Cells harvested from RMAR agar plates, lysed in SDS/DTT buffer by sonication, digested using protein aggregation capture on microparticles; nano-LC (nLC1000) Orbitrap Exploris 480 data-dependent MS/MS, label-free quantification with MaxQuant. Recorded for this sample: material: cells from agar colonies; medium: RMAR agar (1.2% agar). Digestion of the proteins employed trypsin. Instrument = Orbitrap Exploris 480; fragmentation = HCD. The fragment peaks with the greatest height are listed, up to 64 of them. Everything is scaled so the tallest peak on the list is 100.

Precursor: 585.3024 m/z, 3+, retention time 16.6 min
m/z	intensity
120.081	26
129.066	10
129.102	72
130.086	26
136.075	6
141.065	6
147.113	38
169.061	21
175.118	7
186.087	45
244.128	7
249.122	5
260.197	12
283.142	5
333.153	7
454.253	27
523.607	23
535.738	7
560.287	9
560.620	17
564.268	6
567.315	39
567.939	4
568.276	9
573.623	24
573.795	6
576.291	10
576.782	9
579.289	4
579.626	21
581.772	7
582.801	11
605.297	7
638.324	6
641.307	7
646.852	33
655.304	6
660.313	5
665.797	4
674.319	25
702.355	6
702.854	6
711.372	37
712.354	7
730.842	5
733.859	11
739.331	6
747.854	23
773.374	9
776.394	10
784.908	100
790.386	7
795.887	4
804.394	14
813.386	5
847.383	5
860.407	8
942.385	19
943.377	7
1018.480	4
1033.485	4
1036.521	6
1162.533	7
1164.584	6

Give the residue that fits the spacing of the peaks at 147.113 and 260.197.
The gap is 113.084, which matches leucine or isoleucine (L/I), residue mass 113.084.

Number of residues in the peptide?
Its length is 14 residues.

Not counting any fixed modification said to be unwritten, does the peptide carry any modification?
No, nothing to report.

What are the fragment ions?
147.11 [y1]; 260.20 [y2]; 454.25 [y7++]; 582.80 [y9++]; 646.85 [y10++]; 711.37 [y11++]; 784.91 [y12++]; 523.61 [y12+++]; 186.09 [b2]; 333.15 [b3]; 674.32 [b11++]; 747.85 [b12++]; 804.39 [b13++]; 129.10 [y1-H2O]; 130.09 [y1-NH3]; 573.80 [y9-H2O++]; 702.85 [y11-NH3++]; 776.39 [y12-NH3++]; 169.06 [b2-NH3]; 795.89 [b13-NH3++]; 579.63 [precursor-NH3+++]; 120.08 [imm. F]

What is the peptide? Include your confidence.
  GQFEKQETRNEFLK (prob. 99%)